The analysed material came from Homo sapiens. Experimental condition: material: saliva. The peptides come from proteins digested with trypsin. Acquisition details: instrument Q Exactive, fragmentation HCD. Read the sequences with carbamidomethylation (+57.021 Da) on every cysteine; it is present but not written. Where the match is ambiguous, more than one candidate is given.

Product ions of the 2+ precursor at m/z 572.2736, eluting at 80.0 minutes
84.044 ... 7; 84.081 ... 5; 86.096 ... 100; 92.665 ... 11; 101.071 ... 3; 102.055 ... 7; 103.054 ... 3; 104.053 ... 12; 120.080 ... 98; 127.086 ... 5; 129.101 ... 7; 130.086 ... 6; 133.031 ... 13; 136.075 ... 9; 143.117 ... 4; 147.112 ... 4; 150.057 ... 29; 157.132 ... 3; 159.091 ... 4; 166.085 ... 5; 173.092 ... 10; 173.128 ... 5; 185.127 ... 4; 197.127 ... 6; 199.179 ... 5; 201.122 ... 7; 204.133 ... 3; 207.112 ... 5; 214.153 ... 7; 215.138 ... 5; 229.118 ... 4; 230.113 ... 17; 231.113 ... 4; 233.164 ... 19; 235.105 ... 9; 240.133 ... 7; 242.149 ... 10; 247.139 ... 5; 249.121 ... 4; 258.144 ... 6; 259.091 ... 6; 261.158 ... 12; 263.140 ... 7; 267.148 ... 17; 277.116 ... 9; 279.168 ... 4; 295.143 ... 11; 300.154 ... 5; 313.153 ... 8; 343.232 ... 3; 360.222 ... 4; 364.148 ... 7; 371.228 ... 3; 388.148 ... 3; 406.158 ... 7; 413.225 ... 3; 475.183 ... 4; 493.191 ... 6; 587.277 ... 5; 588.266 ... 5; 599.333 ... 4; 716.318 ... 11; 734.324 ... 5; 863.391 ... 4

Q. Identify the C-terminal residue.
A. Methionine (M)

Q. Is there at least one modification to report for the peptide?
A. Negative.

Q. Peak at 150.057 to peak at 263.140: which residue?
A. It works out to 113.083, which fits leucine or isoleucine (L/I) (residue mass 113.084).

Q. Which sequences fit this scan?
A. QLSFEEFIM (95%)

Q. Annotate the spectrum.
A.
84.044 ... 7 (E-H2O immonium); 84.081 ... 5 (?); 86.096 ... 100 (L/I immonium); 92.665 ... 11 (?); 101.071 ... 3 (a1); 102.055 ... 7 (E immonium); 103.054 ... 3 (?); 104.053 ... 12 (M immonium); 120.080 ... 98 (F immonium); 127.086 ... 5 (?); 129.101 ... 7 (?); 130.086 ... 6 (?); 133.031 ... 13 (?); 136.075 ... 9 (?); 143.117 ... 4 (?); 147.112 ... 4 (?); 150.057 ... 29 (y1); 157.132 ... 3 (?); 159.091 ... 4 (?); 166.085 ... 5 (?); 173.092 ... 10 (?); 173.128 ... 5 (internal-LS-CO); 185.127 ... 4 (?); 197.127 ... 6 (?); 199.179 ... 5 (?); 201.122 ... 7 (internal-LS); 204.133 ... 3 (?); 207.112 ... 5 (?); 214.153 ... 7 (a2); 215.138 ... 5 (?); 229.118 ... 4 (?); 230.113 ... 17 (?); 231.113 ... 4 (?); 233.164 ... 19 (internal-FI-CO); 235.105 ... 9 (?); 240.133 ... 7 (?); 242.149 ... 10 (b2); 247.139 ... 5 (?); 249.121 ... 4 (internal-FE-CO); 258.144 ... 6 (?); 259.091 ... 6 (internal-EE); 261.158 ... 12 (internal-FI); 263.140 ... 7 (y2); 267.148 ... 17 (?); 277.116 ... 9 (internal-FE); 279.168 ... 4 (?); 295.143 ... 11 (?); 300.154 ... 5 (?); 313.153 ... 8 (?); 343.232 ... 3 (?); 360.222 ... 4 (?); 364.148 ... 7 (internal-SFE); 371.228 ... 3 (?); 388.148 ... 3 (internal-FEE-H2O); 406.158 ... 7 (internal-FEE); 413.225 ... 3 (?); 475.183 ... 4 (?); 493.191 ... 6 (internal-SFEE); 587.277 ... 5 (b5-H2O); 588.266 ... 5 (b5-NH3); 599.333 ... 4 (?); 716.318 ... 11 (b6-H2O); 734.324 ... 5 (b6); 863.391 ... 4 (b7-H2O)

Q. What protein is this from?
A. Protein S100-A9 (S100A9, P06702), residues 73 to 81.

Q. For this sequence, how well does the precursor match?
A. The error is +0.7 ppm relative to the theoretical m/z of 572.2732.

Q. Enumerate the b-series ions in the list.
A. b2 and b6.